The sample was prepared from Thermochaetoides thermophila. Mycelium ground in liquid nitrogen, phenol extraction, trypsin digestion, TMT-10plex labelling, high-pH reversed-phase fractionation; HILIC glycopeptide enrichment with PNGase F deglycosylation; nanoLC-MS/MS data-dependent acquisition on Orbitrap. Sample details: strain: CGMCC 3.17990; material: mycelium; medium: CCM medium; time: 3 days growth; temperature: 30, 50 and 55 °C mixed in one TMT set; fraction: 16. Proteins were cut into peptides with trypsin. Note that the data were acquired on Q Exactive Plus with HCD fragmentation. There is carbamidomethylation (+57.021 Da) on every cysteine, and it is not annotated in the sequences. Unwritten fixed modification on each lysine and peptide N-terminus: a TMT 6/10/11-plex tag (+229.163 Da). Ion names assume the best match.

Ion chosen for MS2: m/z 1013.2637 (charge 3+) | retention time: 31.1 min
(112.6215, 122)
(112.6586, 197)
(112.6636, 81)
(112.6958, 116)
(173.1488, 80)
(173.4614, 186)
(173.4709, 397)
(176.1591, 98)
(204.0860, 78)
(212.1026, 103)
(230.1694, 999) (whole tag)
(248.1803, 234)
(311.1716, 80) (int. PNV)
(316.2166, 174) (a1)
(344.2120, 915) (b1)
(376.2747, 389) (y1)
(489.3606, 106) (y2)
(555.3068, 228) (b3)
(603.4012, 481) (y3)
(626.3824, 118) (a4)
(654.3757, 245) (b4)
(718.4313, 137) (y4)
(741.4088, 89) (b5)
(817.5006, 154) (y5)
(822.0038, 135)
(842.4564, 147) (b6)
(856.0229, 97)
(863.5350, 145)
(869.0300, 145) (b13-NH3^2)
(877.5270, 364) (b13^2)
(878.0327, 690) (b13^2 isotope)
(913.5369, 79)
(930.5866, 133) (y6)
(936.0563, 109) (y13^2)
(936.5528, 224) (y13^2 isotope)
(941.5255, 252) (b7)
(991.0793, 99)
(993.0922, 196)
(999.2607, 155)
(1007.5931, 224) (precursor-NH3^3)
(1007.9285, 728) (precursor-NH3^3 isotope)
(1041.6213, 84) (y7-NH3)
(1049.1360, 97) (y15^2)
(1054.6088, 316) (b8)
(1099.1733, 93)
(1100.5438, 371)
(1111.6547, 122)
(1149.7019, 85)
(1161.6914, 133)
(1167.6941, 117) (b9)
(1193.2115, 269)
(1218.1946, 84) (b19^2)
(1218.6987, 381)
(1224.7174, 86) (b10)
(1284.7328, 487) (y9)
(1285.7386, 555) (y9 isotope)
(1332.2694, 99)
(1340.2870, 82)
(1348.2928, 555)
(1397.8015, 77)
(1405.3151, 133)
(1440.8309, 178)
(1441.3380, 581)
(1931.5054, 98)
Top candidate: NPNVSTVILGATKPEQIVDNLK [confident]
PTMs: only the fixed ones
Molecular formula: C127[13C]12H236N31[15N]3O40
Theoretical neutral mass: 3036.7792 Da
Precursor mass error: -3.3 ppm
Share of listed intensity explained: 60%
Protein: NADP-dependent oxidoreductase domain-containing protein (CTHT_0073980, G0SI00)
Neutral mass: 3036.769 Da